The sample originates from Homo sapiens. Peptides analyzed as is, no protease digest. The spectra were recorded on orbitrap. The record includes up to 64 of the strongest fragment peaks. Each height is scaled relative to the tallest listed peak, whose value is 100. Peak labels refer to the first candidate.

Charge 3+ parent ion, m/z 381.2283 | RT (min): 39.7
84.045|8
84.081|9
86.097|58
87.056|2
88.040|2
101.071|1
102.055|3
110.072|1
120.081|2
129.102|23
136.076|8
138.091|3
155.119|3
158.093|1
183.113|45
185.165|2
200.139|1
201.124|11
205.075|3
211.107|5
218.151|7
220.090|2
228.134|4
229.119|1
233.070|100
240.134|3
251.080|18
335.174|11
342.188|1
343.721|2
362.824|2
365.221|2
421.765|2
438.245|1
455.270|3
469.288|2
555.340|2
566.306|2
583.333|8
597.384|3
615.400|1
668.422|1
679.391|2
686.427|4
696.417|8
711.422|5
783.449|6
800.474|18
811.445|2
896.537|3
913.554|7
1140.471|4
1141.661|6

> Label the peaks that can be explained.
y2 +KA = 218.151, y5 +RIQ = 615.400, y6 +A = 686.427, y6^2+ = 343.721, y7 +N = 800.474, y8 +L = 913.554, b2 +EV = 229.119, y2-18 = 200.139, y7-17 = 783.449, y8-17 = 896.537, b2-18 = 211.107, a1 = 102.055, a2 = 201.124, int NAR = 342.188, int LNAR = 455.270, int ARIQ = 469.288, imm. E-18 = 84.045, imm. K-17 = 84.081, imm. L/I = 86.097, imm. N = 87.056, imm. Q = 101.071

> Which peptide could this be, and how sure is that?
#1 EVLNARIQKA 99%

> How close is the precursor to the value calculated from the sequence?
That is an error of +1.4 ppm, since the calculated m/z is 381.2278.

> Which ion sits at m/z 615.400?
m/z: 615.400 | Ion: y5 | Description: the last 5 residues (RIQKA), charge 1+

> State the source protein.
Mitofusin-2 (MFN2, O95140), residues 308 to 317.

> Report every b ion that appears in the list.
b2.